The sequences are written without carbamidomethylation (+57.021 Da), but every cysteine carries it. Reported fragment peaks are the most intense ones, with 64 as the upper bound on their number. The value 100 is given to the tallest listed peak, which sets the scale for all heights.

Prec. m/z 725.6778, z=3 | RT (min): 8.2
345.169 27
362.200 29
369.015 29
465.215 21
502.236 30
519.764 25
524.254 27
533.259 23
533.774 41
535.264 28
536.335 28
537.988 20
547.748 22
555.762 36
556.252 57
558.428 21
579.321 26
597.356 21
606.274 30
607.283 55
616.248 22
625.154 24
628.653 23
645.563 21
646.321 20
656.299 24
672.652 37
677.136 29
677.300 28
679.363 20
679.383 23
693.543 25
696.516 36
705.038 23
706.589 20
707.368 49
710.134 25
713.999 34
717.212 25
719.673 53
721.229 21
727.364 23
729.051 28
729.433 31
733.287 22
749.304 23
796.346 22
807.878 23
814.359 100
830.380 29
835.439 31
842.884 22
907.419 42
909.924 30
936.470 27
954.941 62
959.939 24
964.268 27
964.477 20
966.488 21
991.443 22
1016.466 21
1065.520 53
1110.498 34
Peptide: [Gln->pyro-Glu]-QRPLTQQETPAQHDAESQK 0.90
PTMs: cyclisation to pyroglutamate on the N-terminus
Elemental formula: C90H143N29O34
Calculated monoisotopic mass: 2174.0352 Da
Precursor neutral mass: 2174.012 Da
Order not fixed by the main ion series: Q1-T5, P10-Q12, D14-A15, S17-K19
Peak assignments: y3 (362.200), y6 (677.300), y7 (814.359), y10 (1110.498), y10(2+) (555.762), y11(2+) (606.274), b5 (579.321), b6 (707.368), b7 (835.439), b8 (964.477), b9 (1065.520), b9(2+) (533.259), b15(2+) (842.884), b16(2+) (907.419), y3-NH3 (345.169), y7-H2O (796.346), b9-H2O(2+) (524.254), a6 (679.383), parent-H2O(3+) (719.673)

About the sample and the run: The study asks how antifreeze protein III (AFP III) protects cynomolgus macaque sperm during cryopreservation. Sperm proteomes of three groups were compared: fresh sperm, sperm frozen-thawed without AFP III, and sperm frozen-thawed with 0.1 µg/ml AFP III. The sample: organism: Macaca fascicularis; material: sperm. Digest: trypsin. The instrument was timsTOF Pro.